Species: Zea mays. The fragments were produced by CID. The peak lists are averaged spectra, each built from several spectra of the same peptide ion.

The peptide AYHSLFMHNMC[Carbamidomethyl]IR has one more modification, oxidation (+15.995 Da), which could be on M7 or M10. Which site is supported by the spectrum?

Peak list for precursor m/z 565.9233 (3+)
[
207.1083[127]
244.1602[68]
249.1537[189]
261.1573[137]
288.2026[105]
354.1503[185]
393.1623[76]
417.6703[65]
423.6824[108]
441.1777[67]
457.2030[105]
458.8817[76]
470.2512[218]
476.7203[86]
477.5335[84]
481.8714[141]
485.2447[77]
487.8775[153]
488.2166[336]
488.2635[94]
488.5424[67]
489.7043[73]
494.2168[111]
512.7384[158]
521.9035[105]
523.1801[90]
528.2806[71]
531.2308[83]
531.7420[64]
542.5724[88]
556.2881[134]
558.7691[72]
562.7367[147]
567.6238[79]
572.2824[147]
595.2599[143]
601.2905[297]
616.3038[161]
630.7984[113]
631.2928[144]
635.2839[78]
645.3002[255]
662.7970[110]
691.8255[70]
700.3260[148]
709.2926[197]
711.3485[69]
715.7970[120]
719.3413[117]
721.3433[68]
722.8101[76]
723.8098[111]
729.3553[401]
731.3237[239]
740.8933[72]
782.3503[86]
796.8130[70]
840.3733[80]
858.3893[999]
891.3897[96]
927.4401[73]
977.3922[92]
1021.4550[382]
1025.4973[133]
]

The modification is located at M10, i.e. AYHSLFMHNM[Oxidation]C[Carbamidomethyl]IR. A modification at M10 accounts for b8²⁺ at 494.2168, y4 at 595.2599 and y5 at 709.2926, whereas one at M7 does not.

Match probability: 99%
Identified fragments: a2 207.1083; y2 288.2026; b3-H2O 354.1503; y6²⁺ 423.6824; b4-H2O 441.1777; internal HSLF 485.2447; y11³⁺ 487.8775; b8²⁺ 494.2168; y8²⁺ 562.7367; b5 572.2824; y4 595.2599; y10-CH4SO²⁺ 630.7984; y10-CH4SO²⁺+i 631.2928; y5-CH4SO 645.3002; y10²⁺ 662.7970; y5 709.2926; b6 719.3413; y11-NH3²⁺ 722.8101; y11²⁺ 731.3237; y7 977.3922